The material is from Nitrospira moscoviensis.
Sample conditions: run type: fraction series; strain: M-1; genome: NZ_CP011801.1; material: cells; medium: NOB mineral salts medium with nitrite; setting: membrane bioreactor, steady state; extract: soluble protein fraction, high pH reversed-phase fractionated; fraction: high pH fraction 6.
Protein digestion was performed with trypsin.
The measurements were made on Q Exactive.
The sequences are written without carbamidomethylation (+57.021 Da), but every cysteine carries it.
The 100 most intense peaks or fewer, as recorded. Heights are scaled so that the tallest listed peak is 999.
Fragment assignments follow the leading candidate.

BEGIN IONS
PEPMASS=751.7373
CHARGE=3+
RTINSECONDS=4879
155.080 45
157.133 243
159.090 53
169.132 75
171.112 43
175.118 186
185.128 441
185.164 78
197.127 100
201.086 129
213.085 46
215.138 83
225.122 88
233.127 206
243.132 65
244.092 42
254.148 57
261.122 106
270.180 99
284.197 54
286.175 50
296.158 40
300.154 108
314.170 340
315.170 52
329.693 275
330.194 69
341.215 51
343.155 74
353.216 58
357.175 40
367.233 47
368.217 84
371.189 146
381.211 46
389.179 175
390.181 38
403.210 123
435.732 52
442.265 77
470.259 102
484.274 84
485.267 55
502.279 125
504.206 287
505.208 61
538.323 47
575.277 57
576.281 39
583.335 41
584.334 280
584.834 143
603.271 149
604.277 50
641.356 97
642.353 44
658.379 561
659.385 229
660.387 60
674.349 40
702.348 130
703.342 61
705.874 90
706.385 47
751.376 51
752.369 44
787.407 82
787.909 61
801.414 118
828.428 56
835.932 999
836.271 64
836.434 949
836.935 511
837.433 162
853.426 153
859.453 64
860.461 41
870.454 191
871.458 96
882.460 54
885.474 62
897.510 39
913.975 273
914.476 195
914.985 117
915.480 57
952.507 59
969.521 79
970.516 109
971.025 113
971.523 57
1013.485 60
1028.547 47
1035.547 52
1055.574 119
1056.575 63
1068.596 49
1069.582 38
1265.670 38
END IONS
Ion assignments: a2 = 157.133 | internal-VP-CO = 169.132 | internal-LG = 171.112 | y1 = 175.118 | b2 = 185.128 | internal-VP = 197.127 | internal-AE = 201.086 | internal-PD = 213.085 | internal-EL-CO = 215.138 | internal-EL-H2O = 225.122 | internal-PY-CO = 233.127 | internal-EL = 243.132 | internal-QD = 244.092 | internal-GVP = 254.148 | internal-PY = 261.122 | internal-LGV = 270.180 | a3 = 286.175 | b3-H2O = 296.158 | internal-ELG = 300.154 | b3 = 314.170 | b3 M+1 = 315.170 | y5 2+ = 329.693 | y5 2+ M+1 = 330.194 | internal-LGVP = 367.233 | internal-AELG = 371.189 | internal-PYQ = 389.179 | internal-PYQ M+1 = 390.181 | y3 = 403.210 | y7 2+ = 435.732 | b5 = 484.274 | y8 2+ = 485.267 | internal-PYQD = 504.206 | internal-PYQD M+1 = 505.208 | b6 = 583.335 | y10 2+ = 584.334 | y10 2+ M+1 = 584.834 | internal-PYQDV = 603.271 | internal-PYQDV M+1 = 604.277 | y5-NH3 = 641.356 | y5 = 658.379 | y5 M+1 = 659.385 | y5 M+2 = 660.387 | y12 2+ = 705.874 | y13 2+ = 787.407 | y13 2+ M+1 = 787.909 | y14 2+ = 835.932 | y14 2+ M+1 = 836.434 | y14 2+ M+2 = 836.935 | y14 2+ M+3 = 837.433 | y7-NH3 = 853.426 | y7 = 870.454 | y7 M+1 = 871.458 | y15 2+ = 885.474 | y16 2+ = 913.975 | y16 2+ M+1 = 914.476 | y16 2+ M+2 = 914.985 | y16 2+ M+3 = 915.480 | y8-NH3 = 952.507 | y8 = 969.521 | y17 2+ = 970.516 | y17 2+ M+1 = 971.025 | y17 2+ M+2 = 971.523 | y9 = 1068.596 | y11-NH3 = 1265.670
Sequence: LAELGVPYQDVVVPDVRPMR
Assignment confidence: firm
Molecular formula: C101H165N27O29S
Theoretical neutral mass: 2252.1987 Da
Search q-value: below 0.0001
From protein: Putative Glutaredoxin (NITMOv2_4078, A0A0K2GIN2)
Location: 21-40
Protein's organism: Nitrospira moscoviensis
Neutral mass: 2252.190 Da
Order taken from the database: L1-A2, Q9-D10, P14-D15, V16-R17, P18-M19